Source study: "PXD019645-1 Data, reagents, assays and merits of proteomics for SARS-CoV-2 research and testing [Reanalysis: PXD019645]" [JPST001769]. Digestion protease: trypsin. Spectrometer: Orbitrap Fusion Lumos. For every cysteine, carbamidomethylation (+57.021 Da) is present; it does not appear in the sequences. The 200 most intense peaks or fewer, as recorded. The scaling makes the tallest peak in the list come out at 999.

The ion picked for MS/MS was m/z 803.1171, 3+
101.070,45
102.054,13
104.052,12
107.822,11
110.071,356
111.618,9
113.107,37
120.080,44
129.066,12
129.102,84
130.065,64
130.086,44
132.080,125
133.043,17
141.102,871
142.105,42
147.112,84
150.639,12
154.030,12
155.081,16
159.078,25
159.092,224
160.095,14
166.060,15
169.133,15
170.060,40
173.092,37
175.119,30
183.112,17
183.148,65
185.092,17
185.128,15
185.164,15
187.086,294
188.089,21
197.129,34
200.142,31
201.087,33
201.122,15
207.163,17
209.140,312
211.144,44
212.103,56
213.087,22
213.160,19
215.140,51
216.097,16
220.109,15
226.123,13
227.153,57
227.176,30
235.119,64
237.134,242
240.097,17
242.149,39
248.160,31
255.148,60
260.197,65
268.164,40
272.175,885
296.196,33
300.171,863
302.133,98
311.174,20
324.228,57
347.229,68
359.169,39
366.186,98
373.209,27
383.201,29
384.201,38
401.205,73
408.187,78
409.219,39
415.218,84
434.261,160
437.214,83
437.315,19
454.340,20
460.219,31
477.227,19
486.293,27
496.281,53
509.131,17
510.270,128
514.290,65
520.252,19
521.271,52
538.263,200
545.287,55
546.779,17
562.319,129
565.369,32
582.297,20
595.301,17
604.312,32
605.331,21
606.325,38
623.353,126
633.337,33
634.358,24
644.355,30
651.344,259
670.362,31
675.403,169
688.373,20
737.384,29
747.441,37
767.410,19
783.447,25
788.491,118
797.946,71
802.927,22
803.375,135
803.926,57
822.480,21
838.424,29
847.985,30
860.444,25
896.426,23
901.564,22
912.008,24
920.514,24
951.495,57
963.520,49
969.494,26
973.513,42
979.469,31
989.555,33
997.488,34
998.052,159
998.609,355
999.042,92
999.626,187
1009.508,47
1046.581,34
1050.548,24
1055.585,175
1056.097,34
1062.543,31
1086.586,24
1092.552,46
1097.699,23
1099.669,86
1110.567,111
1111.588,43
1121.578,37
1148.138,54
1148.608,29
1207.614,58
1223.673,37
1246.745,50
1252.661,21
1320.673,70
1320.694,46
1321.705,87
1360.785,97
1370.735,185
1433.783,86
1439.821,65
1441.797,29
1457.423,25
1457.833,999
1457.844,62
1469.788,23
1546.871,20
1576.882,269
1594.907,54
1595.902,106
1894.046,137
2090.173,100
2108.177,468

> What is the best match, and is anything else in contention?
LWLTAEVHPNFTPILLQSSLK (high)

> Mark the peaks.
1457.833: y13 | 272.175: a2 | 300.171: b2 | 2108.177: y19 | 110.071: immonium H | 209.140: internal-VH-CO | 1576.882: y14-H2O | 237.134: internal-VH | 159.092: immonium W | 675.403: y6 | 434.261: y4 | 998.052: y18^2+ | 1894.046: y17 | 562.319: y5 | 788.491: y7 | 2090.173: y19-H2O | 302.133: internal-TAE | 1360.785: y12 | 1099.669: y10 | 415.218: internal-LTAE | 129.102: y1-H2O | 147.112: y1 | 437.214: internal-AEVH | 401.205: internal-TAEV | 797.946: y14^2+ | 347.229: y3 | 1439.821: y13-H2O | 260.197: y2 | 183.148: internal-PI-CO | 235.119: internal-HP | 324.228: internal-PIL | 212.103: internal-PN | 545.287: y5-NH3 | 1594.907: y14 | 215.140: internal-LT | 1246.745: y11 | 101.070: immonium Q | 211.144: internal-PI | 130.086: y1-NH3 | 120.080: immonium F | 242.149: internal-LQ | 359.169: internal-PNF | 173.092: internal-TA | 197.129: internal-LT-H2O | 201.087: internal-AE | 565.369: internal-PILLQ | 460.219: internal-PNFT | 227.176: internal-IL | 912.008: y16^2+ | 901.564: y8 | 437.315: internal-PILL | 183.112: internal-SL-H2O | 216.097: internal-QS | 155.081: internal-TA-H2O | 201.122: internal-SL | 160.095: immonium W isotope | 102.054: immonium E

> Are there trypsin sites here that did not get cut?
None present.

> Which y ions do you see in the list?
y1, y2, y3, y4, y5, y6, y7, y8, y10, y11, y12, y13, y14, y16, y17, y18 and y19.

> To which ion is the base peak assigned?
The signal at m/z 1457.833 is annotated y13: the last 13 residues (PNFTPILLQSSLK), charge 1+.

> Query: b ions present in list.
b2.